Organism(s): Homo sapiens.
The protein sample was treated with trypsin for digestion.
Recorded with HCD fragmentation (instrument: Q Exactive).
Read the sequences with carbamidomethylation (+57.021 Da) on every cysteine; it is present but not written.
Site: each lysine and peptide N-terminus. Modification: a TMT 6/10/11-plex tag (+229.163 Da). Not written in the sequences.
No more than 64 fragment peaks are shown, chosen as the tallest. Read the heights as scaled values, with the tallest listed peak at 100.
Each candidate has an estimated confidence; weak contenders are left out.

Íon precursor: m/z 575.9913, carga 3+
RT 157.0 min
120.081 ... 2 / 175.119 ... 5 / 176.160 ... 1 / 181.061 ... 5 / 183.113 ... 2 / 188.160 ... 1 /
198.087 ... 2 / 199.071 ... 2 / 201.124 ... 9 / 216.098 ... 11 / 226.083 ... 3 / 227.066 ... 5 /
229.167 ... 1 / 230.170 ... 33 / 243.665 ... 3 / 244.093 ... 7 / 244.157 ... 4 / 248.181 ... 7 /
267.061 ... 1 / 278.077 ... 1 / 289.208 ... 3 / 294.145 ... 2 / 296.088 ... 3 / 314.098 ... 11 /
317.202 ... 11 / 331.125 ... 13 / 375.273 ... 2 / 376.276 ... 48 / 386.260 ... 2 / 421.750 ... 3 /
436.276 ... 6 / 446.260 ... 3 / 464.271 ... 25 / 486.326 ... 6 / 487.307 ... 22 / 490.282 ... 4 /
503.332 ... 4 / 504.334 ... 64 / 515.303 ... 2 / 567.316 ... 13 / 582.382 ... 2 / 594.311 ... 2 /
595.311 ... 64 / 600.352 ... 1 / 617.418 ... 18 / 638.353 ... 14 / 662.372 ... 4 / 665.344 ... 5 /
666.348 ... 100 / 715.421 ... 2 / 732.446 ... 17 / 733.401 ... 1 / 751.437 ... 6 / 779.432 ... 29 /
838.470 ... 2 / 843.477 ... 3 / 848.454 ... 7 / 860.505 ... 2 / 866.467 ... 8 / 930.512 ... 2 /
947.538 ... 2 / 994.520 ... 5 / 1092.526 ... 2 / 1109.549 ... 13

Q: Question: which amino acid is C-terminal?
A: K, that is, lysine.

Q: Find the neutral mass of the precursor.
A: Subtract 1.00728 from the m/z and multiply the result by 3: 1724.952 Da.

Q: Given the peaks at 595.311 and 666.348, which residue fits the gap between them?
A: The two peaks differ by 71.037; this matches alanine (A), residue mass 71.037.

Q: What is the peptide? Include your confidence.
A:
#1 SFMALSQDIQK	99%

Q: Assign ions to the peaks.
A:
  376.28 y1+
  504.33 y2+
  617.42 y3+
  732.45 y4+
  860.51 y5+
  947.54 y6+
  317.20 b1+
  464.27 b2+
  595.31 b3+
  666.35 b4+
  779.43 b5+
  866.47 b6+
  994.52 b7+
  1109.55 b8+
  486.33 y2-H2O+
  487.31 y2-NH3+
  244.16 y2-NH3++
  715.42 y4-NH3+
  843.48 y5-NH3+
  421.75 y5-H2O++
  930.51 y6-NH3+
  446.26 b2-H2O+
  848.45 b6-H2O+
  1092.53 b8-NH3+
  289.21 a1+
  436.28 a2+
  567.32 a3+
  638.35 a4+
  751.44 a5+
  838.47 a6+
  183.11 int(LS-H2O)
  198.09 int(SQ-H2O)
  201.12 int(LS)
  216.10 int(SQ)
  244.09 int(QD)
  331.13 int(SQD)
  120.08 imm. F
  230.17 tag ion

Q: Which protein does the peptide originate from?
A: Caprin-1 (CAPRIN1, Q14444), residues 115 to 125.

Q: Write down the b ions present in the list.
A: b1, b2, b3, b4, b5, b6, b7 and b8.